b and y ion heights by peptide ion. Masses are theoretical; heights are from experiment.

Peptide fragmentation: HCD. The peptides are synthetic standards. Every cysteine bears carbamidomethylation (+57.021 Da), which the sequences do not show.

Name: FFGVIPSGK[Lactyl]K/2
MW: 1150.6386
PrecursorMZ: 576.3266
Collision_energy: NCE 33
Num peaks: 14
147.113 18 y1
294.671 2 y5^2+
295.144 21 b2
347.229 5 y2
352.166 32 b3
404.250 6 y3
451.234 8 b4
491.282 6 y4
564.318 2 b5
588.335 100 y5
701.419 33 y6
800.488 4 y7
857.509 48 y8
1004.578 5 y9

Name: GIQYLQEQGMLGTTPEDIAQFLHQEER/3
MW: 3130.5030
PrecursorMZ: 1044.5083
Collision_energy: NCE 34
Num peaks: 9
171.113 51 b2
175.119 91 y1
299.171 100 b3
433.204 28 y3
698.322 22 y5
811.406 28 y6
1157.570 38 y9
1270.654 37 y10
1611.776 58 y13

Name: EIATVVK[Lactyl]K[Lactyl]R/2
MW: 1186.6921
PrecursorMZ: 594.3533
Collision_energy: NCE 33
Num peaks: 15
175.119 32 y1
243.134 18 b2
314.171 5 b3
337.713 6 y4^2+
375.235 18 y2
387.248 3 y5^2+
415.219 3 b4
437.771 1 y6^2+
473.290 1 y7^2+
514.287 1 b5
575.351 45 y3
674.420 100 y4
773.488 51 y5
874.536 50 y6
945.573 86 y7

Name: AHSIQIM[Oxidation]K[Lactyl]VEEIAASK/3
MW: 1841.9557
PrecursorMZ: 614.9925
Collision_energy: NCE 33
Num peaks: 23
147.113 42 y1
209.103 44 b2
234.145 29 y2
269.143 6 b5^2+
296.135 15 b3
305.182 31 y3
325.685 5 b6^2+
376.219 39 y4
409.219 15 b4
489.303 27 y5
499.260 7 b8^2+
537.278 68 b5
548.795 5 b9^2+
597.308 7 y10^2+
618.346 34 y6
650.362 54 b6
747.388 100 y7
797.397 55 b7
846.457 57 y8
997.514 17 b8
1046.573 47 y9
1096.582 7 b9
1193.608 5 y10

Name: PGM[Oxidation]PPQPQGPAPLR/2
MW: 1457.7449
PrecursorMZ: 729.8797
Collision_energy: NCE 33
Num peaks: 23
155.081 13 b2
175.119 7 y1
288.203 1 y2
302.117 32 b3
385.256 5 y3
399.170 4 b4
418.243 2 y8^2+
482.272 1 y9^2+
496.222 1 b5
530.799 5 y10^2+
553.346 4 y5
579.325 100 y11^2+
610.367 7 y6
624.281 6 b6
652.843 2 y12^2+
721.334 8 b7
738.426 2 y7
835.478 47 y8
849.392 1 b8
963.537 4 y9
1060.590 32 y10
1157.643 71 y11
1361.699 2 y13

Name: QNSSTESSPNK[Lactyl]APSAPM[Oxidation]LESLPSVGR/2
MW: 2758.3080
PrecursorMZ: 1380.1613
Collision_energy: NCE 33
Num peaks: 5
175.119 100 y1
417.173 91 b4
515.294 90 y5
628.378 52 y6
957.536 53 y9

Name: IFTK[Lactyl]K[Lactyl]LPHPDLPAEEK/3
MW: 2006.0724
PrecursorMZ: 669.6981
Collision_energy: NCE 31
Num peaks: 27
147.113 74 y1
261.160 57 b2
276.155 52 y2
362.207 14 b3
401.203 40 y7^2+
449.729 18 y8^2+
476.235 11 y4
518.259 12 y9^2+
562.324 1 b4
566.785 17 y10^2+
573.288 44 y5
623.327 28 y11^2+
661.361 26 b10^2+
686.372 16 y6
723.385 54 y12^2+
762.440 1 b5
801.399 1 y7
823.443 42 y13^2+
873.967 73 y14^2+
875.524 4 b6
898.452 92 y8
947.501 22 y15^2+
1035.510 10 y9
1132.563 100 y10
1245.647 3 y11
1445.763 7 y12
1531.852 2 b12

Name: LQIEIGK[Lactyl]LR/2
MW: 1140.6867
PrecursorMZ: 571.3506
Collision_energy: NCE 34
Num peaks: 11
175.119 14 y1
242.150 54 b2
288.203 5 y2
355.234 6 b3
484.277 3 b4
488.319 2 y3
545.341 32 y4
658.425 35 y5
787.467 51 y6
900.551 100 y7
1028.610 3 y8